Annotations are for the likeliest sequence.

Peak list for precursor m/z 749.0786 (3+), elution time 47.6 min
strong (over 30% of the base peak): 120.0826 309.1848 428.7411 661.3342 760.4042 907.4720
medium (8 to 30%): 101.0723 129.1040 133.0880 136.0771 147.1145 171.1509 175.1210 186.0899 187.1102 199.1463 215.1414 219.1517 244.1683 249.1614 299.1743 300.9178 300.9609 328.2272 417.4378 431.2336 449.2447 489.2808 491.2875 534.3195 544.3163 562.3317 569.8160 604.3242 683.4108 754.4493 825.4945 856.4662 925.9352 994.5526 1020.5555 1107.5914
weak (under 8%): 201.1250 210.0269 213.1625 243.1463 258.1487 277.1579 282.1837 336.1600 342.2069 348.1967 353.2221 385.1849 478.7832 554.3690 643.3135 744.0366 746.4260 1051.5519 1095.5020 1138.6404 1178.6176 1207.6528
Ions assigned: y1 +R = 175.1210, y4 +VQS = 489.2808, y6 +GD = 661.3342, y7 +V = 760.4042, y8 +F = 907.4720, y9 +L = 1020.5555, y10 +S = 1107.5914, y11 +A = 1178.6176, b2 +VV = 199.1463, b5 +NKI = 554.3690, b6 +E = 683.4108, b6++ = 342.2069, b7 +A = 754.4493, b8 +A = 825.4945, b12 = 1138.6404, b12++ = 569.8160, y6-H2O = 643.3135, b13-H2O = 1207.6528, b13-H2O++ = 604.3242, a2 = 171.1509, int. GQ = 186.0899, int. SL = 201.1250, int. NK = 243.1463, int. SLF = 348.1967, Q immonium = 101.0723, F immonium = 120.0826
Ranking: {"VVNKIEAAGGQASLFVGDVQSR": 0.99}
Elemental formula: C97H161N29O32
Precursor error: +12.3 ppm
Backbone bonds with an ion: 13 of 21
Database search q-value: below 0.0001
From protein: Glucose 1-dehydrogenase (KII88_06810, A0AB35FZU6)
Organism: Leuconostoc gelidum
Neutral mass: 2244.214 Da

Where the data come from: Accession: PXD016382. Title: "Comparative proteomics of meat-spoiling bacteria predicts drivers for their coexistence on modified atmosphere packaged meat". Sample details: material: bacterial cells; medium: meat simulation medium; time: exponential growth phase. The enzyme used for digestion was trypsin. For these measurements the instrument was Q Exactive HF-X and fragmentation was done by HCD.